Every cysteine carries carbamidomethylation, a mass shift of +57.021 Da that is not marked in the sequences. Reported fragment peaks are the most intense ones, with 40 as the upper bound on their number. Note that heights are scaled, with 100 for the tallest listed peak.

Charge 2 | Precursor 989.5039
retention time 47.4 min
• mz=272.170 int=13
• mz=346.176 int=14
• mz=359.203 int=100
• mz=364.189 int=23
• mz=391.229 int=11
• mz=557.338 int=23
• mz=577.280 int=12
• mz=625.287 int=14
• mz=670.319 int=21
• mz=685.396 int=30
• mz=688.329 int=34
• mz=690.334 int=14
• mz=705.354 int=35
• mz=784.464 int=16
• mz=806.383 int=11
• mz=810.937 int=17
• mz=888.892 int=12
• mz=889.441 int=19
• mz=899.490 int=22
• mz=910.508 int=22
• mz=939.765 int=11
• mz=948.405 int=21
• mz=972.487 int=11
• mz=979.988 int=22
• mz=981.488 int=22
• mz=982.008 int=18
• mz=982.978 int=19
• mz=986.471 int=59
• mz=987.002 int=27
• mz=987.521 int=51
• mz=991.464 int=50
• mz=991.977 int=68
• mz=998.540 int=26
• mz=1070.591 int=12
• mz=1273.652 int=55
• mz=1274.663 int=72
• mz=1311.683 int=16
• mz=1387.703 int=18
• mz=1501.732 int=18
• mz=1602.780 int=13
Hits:
#1 LSYLNNPNYDVQVVSPR (prob. 0.99)
PTMs: none
Theoretical neutral mass: 1976.9956 Da
Precursor error: -1.2 ppm
Share of listed intensity explained: 47%
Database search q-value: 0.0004
Observed mass: 1976.993 Da
Specificity: one end was not made by the enzyme
Residues whose order the peaks leave open: L1-S2, P7-Y9, P16-R17
Ions assigned:
| m/z | ion |
|---|---|
| 272.170 | y(2) |
| 346.176 | b(3)-H2O |
| 359.203 | y(3) |
| 364.189 | b(3) |
| 557.338 | y(5) |
| 685.396 | y(6) |
| 688.329 | b(6)-NH3 |
| 705.354 | b(6) |
| 784.464 | y(7) |
| 889.441 | y(15) 2+ |
| 899.490 | y(8) |
| 1273.652 | y(11) |
| 1274.663 | y(11) isotope |
| 1387.703 | y(12) |
| 1501.732 | y(13) |
| 1602.780 | b(14)-NH3 |

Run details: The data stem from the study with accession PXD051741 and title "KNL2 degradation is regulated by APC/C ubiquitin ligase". The biological material was derived from Arabidopsis thaliana. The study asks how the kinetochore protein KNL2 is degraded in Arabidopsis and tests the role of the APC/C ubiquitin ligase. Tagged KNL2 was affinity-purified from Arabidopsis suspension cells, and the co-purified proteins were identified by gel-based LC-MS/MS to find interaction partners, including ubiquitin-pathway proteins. Recorded for this sample: extract: IgG bead affinity purification, in-gel tryptic digest. Protein digestion was performed with trypsin. For these measurements the instrument was maXis.